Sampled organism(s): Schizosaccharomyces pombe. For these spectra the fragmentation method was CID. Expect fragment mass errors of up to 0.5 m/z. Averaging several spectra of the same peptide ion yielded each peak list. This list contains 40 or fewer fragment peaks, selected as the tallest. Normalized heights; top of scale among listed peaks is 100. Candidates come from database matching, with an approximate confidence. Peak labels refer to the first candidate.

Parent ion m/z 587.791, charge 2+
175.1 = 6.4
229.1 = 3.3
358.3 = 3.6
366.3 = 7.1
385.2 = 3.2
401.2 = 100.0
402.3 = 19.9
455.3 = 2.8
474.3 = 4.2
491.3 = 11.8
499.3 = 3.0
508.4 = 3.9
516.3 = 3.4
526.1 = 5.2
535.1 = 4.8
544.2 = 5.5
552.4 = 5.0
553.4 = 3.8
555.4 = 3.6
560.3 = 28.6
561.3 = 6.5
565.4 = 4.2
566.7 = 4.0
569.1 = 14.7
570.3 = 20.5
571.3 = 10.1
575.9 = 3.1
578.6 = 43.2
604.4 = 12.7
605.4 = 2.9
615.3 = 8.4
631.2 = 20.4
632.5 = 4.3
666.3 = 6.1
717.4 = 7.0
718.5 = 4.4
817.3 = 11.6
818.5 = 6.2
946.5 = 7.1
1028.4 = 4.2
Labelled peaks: 560.3 y5, 631.2 y6, 817.3 y7, 946.5 y8, 544.2 b4, 615.3 b5, 1028.4 b9, 526.1 b4-18, 516.3 a4, 578.6 p-18(2+), 561.3 y5 13C
Peptide: LDEWAGEQVK [very high, 99%]
PTMs: none | Chemical formula: C52H79N13O18 | Theoretical neutral mass: 1173.5666 Da | Explained intensity: 33% | Bond coverage: 5 of 9 | Source protein: Uncharacterized AAA domain-containing protein C24B10.10c (SPCC24B10.10c, Q9P7J5) | Protein's organism: Schizosaccharomyces pombe